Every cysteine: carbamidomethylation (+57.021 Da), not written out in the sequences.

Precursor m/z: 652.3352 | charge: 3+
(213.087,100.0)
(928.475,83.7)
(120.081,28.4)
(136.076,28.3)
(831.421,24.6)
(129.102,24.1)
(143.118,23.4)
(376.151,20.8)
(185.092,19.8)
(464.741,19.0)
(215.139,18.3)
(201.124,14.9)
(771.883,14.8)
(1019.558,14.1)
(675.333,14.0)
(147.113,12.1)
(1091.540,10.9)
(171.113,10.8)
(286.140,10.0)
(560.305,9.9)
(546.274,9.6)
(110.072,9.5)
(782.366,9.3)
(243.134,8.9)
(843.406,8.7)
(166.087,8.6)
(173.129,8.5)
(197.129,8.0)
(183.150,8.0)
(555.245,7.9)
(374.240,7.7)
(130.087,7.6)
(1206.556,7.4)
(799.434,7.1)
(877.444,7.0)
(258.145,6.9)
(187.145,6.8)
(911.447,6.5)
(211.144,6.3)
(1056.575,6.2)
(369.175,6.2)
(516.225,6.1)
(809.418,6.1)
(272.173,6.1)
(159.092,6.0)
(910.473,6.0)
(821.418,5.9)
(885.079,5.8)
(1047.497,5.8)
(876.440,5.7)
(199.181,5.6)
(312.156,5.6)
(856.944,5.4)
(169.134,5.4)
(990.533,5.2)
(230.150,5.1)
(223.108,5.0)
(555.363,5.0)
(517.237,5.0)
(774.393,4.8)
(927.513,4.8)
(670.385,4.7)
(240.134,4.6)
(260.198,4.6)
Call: ELAVDEELEKEDGLIPR
Probability: 90%
Modified residues: none; Precursor error: -2.9 ppm; Intensity explained: 11%; Protein: Nuclear protein localization protein 4 (NPL4, P33755); Location: 115-131; Neutral mass: 1953.984 Da
Peak assignments:
(213.087,100.0) [?]
(928.475,83.7) [?]
(120.081,28.4) [?]
(136.076,28.3) [?]
(831.421,24.6) [?]
(129.102,24.1) [?]
(143.118,23.4) [?]
(376.151,20.8) [?]
(185.092,19.8) [?]
(464.741,19.0) [?]
(215.139,18.3) [a2]
(201.124,14.9) [?]
(771.883,14.8) [y13^2]
(1019.558,14.1) [?]
(675.333,14.0) [?]
(147.113,12.1) [?]
(1091.540,10.9) [?]
(171.113,10.8) [?]
(286.140,10.0) [?]
(560.305,9.9) [?]
(546.274,9.6) [?]
(110.072,9.5) [?]
(782.366,9.3) [?]
(243.134,8.9) [b2]
(843.406,8.7) [?]
(166.087,8.6) [?]
(173.129,8.5) [?]
(197.129,8.0) [?]
(183.150,8.0) [?]
(555.245,7.9) [?]
(374.240,7.7) [?]
(130.087,7.6) [?]
(1206.556,7.4) [?]
(799.434,7.1) [y7]
(877.444,7.0) [?]
(258.145,6.9) [?]
(187.145,6.8) [?]
(911.447,6.5) [?]
(211.144,6.3) [?]
(1056.575,6.2) [y9]
(369.175,6.2) [?]
(516.225,6.1) [?]
(809.418,6.1) [?]
(272.173,6.1) [y2]
(159.092,6.0) [?]
(910.473,6.0) [?]
(821.418,5.9) [y14^2]
(885.079,5.8) [?]
(1047.497,5.8) [?]
(876.440,5.7) [?]
(199.181,5.6) [?]
(312.156,5.6) [?]
(856.944,5.4) [y15^2]
(169.134,5.4) [?]
(990.533,5.2) [?]
(230.150,5.1) [?]
(223.108,5.0) [?]
(555.363,5.0) [y5]
(517.237,5.0) [?]
(774.393,4.8) [?]
(927.513,4.8) [y8]
(670.385,4.7) [y6]
(240.134,4.6) [?]
(260.198,4.6) [?]

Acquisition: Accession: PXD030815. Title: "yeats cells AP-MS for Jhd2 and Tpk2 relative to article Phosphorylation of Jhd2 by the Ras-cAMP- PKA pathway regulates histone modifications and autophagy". Material from Saccharomyces cerevisiae was analysed. Sample conditions: material: affinity-purified protein complexes from cell lysate; medium: YPD rich medium; time: grown to OD600 1.0; extract: anti-FLAG or IgG bead affinity purification, on-bead trypsin digest. Digested with trypsin. The spectra come from Q Exactive HF, and fragmentation was by HCD.